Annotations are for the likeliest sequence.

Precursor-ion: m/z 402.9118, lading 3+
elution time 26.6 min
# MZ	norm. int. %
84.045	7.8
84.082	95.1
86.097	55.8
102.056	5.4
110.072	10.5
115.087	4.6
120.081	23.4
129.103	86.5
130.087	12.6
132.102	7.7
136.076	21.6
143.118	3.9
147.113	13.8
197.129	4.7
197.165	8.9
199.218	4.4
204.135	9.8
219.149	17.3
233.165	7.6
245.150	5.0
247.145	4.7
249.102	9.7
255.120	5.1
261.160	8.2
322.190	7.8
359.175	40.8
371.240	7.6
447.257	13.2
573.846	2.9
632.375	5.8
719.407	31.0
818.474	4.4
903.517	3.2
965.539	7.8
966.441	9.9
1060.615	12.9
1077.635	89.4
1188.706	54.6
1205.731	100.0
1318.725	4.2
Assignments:
K-NH3 immonium	84.082
L/I immonium	86.097
F immonium	120.081
y1-H2O	129.103
y1-NH3	130.087
y1	147.113
y2	204.135
b3-H2O	371.240
y5	447.257
b6	632.375
y8	719.407
y9	818.474
y10	965.539
b11	1060.615
Possible sequences:
1. KIFVSGKSGVGK | 99%
PTMs: none
Explained intensity: 46%
Bond coverage: 7 of 11
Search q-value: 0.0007
Protein match: Ciliogenesis and planar polarity effector 2 (CPLANE2, Q9BU20)
Location: 57-68
Species: Homo sapiens
Measured neutral mass: 1205.714 Da
Stretches of unproven order: K1-I2, S5-G6, S8-V10

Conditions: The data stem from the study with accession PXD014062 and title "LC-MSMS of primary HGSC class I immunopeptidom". The sample was prepared from Homo sapiens. Digestion protocol: none (no protease). Note that the instrument was Q Exactive HF.